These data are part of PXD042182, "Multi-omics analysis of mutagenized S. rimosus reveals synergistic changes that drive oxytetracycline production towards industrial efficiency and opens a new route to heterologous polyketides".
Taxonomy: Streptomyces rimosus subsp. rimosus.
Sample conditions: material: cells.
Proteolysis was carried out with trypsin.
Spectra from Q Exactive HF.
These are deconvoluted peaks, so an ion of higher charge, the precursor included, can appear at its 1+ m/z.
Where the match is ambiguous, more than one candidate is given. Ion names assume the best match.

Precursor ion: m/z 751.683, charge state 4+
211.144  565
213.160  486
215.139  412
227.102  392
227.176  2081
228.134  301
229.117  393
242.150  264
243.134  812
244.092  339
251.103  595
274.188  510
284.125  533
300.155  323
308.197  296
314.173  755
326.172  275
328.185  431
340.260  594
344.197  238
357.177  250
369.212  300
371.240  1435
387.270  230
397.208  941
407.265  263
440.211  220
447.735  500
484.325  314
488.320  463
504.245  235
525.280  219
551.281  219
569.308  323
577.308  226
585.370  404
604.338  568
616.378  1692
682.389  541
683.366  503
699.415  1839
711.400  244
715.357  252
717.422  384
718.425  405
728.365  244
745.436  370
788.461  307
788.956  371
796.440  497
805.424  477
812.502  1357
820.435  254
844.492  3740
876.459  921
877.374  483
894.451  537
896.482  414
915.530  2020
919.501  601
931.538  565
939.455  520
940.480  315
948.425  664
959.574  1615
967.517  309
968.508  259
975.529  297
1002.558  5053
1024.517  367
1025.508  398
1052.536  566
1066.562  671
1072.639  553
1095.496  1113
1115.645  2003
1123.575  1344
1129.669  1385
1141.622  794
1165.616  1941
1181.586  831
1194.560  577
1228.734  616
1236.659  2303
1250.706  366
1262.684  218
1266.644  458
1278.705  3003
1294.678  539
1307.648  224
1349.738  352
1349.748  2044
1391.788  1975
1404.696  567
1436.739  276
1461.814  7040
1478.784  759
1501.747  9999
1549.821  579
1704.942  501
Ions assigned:
227.18 b2
274.19 y2
300.16 ALD internal
314.17 ALE internal
328.19 LVD internal
340.26 b3
357.18 ENL internal
387.27 y3
488.32 y4
616.38 y5
788.46 b14 2+
788.96 b14 2+ 13C
844.49 y7
915.53 y8
1002.56 y9
1115.65 y10
1165.62 b10
1228.73 y11
1250.71 a11
1278.71 b11
1391.79 b12
1704.94 b15
What it could be:
#1 ILLVDDRPENLLALEAILSALDQTLVR, 0.99
PTMs: none
Elemental formula: C134H231N35O42
Theoretical neutral mass: 3002.7016 Da
Protein: Response regulator PleD (pleD1, A0ABY3Z258)
Location: 7-33
Observed mass: 3002.703 Da
Order taken from the database: V4-N10, A13-L14, L21-D22, V26-R27